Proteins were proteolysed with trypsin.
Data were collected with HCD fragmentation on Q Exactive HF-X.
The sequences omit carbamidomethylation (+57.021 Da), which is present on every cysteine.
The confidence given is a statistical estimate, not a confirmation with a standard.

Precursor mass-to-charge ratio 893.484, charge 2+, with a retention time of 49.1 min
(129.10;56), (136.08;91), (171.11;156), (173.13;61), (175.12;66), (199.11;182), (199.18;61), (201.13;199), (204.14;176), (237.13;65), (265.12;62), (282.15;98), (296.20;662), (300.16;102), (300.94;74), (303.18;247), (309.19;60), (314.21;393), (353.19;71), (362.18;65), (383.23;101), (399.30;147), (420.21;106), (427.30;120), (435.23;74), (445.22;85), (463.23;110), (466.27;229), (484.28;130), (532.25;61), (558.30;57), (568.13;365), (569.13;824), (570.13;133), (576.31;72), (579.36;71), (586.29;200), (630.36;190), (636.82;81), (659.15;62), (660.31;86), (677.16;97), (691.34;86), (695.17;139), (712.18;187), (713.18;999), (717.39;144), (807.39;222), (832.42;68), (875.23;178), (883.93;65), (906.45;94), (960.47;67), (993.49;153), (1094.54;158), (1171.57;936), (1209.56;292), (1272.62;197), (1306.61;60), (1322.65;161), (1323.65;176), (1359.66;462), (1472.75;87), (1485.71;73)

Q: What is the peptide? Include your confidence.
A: LSIISTPNQDSPLSEGK 0.90

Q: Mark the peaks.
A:
y1-H2O: 129.10
a2: 173.13
b2: 201.13
y2: 204.14
b3-H2O: 296.20
b3: 314.21
a4: 399.30
y4: 420.21
b4: 427.30
y11²⁺: 586.29
y6: 630.36
y12²⁺: 636.82
y7: 717.39
y8: 832.42
y9: 960.47
y11: 1171.57
y12: 1272.62
y13: 1359.66
y14: 1472.75
Apparently also in the isolation window: TPTYLDTSVFQNDQR, 2+, precursor 892.94. Ions: y1 175.12, b2 199.11, b3 300.16, y2 303.18, y4 532.25, b5 576.31, y5 660.31, b6 691.34, y6 807.39, y7 906.45, y8 993.49, y9 1094.54, y10 1209.56, y11 1322.65, y12 1485.71